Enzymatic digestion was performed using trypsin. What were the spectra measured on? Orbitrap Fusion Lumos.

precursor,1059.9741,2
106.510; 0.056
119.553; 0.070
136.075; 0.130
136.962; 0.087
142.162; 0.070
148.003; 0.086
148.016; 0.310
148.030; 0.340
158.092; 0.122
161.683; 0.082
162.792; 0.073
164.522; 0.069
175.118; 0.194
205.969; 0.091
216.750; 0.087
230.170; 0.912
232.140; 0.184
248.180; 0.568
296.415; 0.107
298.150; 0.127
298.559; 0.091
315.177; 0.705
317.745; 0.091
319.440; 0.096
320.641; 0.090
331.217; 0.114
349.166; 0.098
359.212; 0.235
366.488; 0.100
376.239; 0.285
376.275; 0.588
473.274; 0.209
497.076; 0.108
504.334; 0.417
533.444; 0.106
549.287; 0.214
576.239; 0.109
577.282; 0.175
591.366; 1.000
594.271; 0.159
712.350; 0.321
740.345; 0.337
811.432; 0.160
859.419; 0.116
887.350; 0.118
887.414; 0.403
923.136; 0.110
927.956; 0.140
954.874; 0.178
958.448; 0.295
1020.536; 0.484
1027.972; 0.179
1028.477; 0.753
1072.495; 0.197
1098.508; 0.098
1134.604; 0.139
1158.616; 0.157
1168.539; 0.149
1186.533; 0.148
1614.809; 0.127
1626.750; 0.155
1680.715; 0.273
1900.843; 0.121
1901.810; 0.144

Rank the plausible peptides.
(tmt)-EW(diox)YFANNYIYDM(ox)GR
Probability correct: 90%

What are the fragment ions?
- 230.170: tag ion
- 315.177: y3-CH4SO
- 887.414: b4
- 740.345: b3
- 712.350: a3
- 958.448: b5
- 359.212: b1
- 549.287: a2
- 1072.495: b6
- 175.118: y1
- 232.140: y2
- 1027.972: precursor-CH4SO++
- 577.282: b2
- 1168.539: y10-CH4SO
- 1186.533: b7
- 136.075: imm. Y
- 158.092: y1-NH3
- 859.419: a4
- 331.217: a1

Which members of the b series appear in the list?
b1, b2, b3, b4, b5, b6 and b7.

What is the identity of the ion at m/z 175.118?
What appears at m/z 175.118 is y1, namely the last residue (R), charge 1+.